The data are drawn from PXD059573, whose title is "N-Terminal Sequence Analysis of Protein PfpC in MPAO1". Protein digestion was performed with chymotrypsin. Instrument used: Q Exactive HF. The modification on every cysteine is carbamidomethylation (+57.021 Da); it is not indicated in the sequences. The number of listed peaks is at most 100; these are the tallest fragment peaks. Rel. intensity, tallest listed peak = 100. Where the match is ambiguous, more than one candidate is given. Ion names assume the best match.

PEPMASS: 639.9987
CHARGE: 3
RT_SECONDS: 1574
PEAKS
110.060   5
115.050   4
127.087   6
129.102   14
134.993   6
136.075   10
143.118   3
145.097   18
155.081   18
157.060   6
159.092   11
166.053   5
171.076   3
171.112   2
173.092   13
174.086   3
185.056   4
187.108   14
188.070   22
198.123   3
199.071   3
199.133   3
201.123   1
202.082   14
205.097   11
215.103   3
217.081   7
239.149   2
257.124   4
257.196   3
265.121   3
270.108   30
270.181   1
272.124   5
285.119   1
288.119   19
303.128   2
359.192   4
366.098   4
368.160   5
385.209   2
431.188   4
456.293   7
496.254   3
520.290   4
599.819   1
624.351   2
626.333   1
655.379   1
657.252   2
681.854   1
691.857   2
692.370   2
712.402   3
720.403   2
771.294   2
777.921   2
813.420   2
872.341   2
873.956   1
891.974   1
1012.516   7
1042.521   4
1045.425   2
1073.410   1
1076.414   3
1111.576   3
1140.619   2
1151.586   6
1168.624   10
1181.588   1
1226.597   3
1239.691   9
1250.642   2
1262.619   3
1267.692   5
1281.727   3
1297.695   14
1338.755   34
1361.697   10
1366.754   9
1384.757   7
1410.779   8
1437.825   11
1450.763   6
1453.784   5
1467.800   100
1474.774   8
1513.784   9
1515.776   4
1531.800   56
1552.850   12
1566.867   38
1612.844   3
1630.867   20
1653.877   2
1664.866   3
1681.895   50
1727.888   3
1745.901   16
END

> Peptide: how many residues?
It has 17 residues.

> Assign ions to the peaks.
166.05 → y1+
265.12 → y2+
520.29 → y4+
1262.62 → y10+
1361.70 → y11+
1474.77 → y12+
1531.80 → y13+
1630.87 → y14+
1745.90 → y15+
173.09 → b2+
288.12 → b3+
1653.88 → b15+
201.12 → y2-CH4SO+
456.29 → y4-CH4SO+
813.42 → y7-CH4SO+
1042.52 → y9-CH4SO+
1297.70 → y11-CH4SO+
1410.78 → y12-CH4SO+
1467.80 → y13-CH4SO+
1513.78 → y13-H2O+
1566.87 → y14-CH4SO+
1612.84 → y14-H2O+
1681.90 → y15-CH4SO+
1727.89 → y15-H2O+
155.08 → b2-H2O+
270.11 → b3-H2O+
145.10 → a2+
270.18 → VGI internal
272.12 → DVG internal
385.21 → DVGI internal

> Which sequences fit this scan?
ATDVGIVRTQNQDRVVM[+15.9949] (almost certain)

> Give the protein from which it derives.
Putative 2C-like protein phosphatase (PA4673.14, C6JW52), residues 38 to 54.

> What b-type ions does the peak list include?
b2, b3 and b15.

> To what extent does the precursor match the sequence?
Error +0.2 ppm vs. calculated m/z 639.9985.

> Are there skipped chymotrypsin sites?
Count: 0.